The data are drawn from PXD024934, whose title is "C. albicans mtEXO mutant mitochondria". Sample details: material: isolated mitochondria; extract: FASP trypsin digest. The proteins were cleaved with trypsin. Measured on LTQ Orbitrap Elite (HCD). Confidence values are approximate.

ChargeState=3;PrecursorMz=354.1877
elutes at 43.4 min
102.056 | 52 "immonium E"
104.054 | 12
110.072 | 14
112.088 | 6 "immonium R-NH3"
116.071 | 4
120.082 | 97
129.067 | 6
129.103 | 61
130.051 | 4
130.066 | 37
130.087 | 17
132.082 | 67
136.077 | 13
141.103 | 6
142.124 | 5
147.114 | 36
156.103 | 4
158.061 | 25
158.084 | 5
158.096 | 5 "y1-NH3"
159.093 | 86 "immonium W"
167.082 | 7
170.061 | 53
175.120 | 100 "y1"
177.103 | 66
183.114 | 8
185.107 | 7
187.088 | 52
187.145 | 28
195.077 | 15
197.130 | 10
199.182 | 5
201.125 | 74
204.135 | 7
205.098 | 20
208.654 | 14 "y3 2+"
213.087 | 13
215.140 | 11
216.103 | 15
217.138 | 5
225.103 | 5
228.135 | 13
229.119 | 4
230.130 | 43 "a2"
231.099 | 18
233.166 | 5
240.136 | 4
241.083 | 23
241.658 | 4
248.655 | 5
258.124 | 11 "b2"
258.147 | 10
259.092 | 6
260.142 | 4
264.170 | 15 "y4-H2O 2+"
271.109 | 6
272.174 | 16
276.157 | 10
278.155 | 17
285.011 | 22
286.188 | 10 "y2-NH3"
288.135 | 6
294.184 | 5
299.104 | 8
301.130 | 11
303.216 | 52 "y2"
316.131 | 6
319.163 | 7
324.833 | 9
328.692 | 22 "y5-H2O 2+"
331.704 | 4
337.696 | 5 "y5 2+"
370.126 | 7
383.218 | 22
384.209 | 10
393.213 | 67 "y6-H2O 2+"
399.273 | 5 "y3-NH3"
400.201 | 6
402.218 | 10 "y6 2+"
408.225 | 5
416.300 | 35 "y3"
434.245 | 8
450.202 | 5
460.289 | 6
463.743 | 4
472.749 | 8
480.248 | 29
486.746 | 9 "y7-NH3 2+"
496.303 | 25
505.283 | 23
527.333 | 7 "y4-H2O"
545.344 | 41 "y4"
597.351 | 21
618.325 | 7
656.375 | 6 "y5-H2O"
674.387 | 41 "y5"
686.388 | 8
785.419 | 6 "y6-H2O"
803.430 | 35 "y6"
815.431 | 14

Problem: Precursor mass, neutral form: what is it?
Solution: Taking the proton mass 1.00728 off the m/z and then multiplying by 3 gives 1059.541 Da.

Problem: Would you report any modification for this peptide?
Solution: Modifications to report: none.

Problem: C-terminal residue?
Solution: Arginine, R.

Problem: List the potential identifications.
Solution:
#1 AWEEELKR (secure)

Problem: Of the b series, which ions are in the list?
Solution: b2.

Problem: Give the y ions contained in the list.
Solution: y1, y2, y3, y4, y5 and y6.